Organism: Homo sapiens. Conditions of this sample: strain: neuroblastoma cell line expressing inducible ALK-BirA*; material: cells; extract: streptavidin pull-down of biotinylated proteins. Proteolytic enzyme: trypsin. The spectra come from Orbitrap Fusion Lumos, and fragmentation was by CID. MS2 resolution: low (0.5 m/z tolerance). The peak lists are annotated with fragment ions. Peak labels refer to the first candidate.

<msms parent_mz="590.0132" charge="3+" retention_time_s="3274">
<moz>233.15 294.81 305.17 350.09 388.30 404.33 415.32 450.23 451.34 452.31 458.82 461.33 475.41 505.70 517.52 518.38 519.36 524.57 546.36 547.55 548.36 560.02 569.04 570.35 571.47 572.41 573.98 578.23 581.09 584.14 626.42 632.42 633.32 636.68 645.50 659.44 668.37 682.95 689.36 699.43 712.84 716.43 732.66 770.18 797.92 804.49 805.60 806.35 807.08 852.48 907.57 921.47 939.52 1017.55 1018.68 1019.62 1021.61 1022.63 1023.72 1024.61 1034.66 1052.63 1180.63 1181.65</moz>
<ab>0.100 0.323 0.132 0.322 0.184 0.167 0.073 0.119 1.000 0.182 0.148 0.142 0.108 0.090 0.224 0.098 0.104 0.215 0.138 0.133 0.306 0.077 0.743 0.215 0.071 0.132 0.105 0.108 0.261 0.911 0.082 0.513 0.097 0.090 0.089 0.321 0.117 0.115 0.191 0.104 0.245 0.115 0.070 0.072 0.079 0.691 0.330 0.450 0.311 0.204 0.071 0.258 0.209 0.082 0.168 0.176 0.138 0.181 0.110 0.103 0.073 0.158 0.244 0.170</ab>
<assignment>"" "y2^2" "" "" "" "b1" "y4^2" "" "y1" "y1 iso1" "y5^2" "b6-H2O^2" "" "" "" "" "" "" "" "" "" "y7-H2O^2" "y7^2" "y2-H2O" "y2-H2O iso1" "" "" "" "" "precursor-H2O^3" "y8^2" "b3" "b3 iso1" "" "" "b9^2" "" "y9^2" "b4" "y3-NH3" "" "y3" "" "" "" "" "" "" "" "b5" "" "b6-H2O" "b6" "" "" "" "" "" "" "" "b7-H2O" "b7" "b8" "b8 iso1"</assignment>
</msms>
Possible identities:
1. [+304.2071]-VLN[+0.9840]GYSLQHK[+304.2071] (very strong)
Modifications: a TMTpro tag on the N-terminus, deamidation on N3 and a TMTpro tag on K10 | Error: +0.1 ppm | Measured neutral mass: 1767.018 Da